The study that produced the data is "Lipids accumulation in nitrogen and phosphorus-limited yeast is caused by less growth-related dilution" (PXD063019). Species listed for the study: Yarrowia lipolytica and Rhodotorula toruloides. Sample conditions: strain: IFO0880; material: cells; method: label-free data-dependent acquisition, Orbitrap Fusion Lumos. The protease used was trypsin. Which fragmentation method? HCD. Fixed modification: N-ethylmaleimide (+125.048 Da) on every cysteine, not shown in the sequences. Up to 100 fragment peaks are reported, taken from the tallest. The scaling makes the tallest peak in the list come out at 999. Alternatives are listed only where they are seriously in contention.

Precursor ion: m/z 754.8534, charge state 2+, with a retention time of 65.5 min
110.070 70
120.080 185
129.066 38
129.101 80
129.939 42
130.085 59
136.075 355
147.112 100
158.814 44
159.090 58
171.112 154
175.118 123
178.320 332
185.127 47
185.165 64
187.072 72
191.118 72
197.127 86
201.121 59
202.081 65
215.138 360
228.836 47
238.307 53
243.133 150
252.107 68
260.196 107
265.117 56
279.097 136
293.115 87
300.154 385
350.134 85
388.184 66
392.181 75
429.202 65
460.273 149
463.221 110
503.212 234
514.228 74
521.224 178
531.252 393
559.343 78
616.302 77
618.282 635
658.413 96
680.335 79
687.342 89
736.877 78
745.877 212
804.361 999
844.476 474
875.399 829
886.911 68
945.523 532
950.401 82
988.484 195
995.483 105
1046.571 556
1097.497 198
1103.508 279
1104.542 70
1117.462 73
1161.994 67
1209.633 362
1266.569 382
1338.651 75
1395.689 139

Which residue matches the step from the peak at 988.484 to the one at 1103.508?
Peak-to-peak difference 115.024; matches aspartate (D), residue mass 115.027.

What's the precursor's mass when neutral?
Result 1507.692 Da; calc: (m/z − 1.00728) × 2.

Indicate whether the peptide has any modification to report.
Negative.

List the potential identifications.
EIYDLAWSPSGDR
Est. probability: 99%
Other possibilities: none

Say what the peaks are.
Y immonium 136.075
W immonium 159.090
y1 175.118
internal-LA 185.127
a2 215.138
b2 243.133
internal-YD 279.097
internal-DLA 300.154
b3-18 388.184
internal-IYD 392.181
y8-18^2 429.202
b4-18 503.212
y5-17 514.228
b4 521.224
y5 531.252
b5-18 616.302
y6 618.282
y7 804.361
y8 875.399
y9 988.484
y10 1103.508
y11 1266.569

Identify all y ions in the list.
y1, y5, y6, y7, y8, y9, y10 and y11.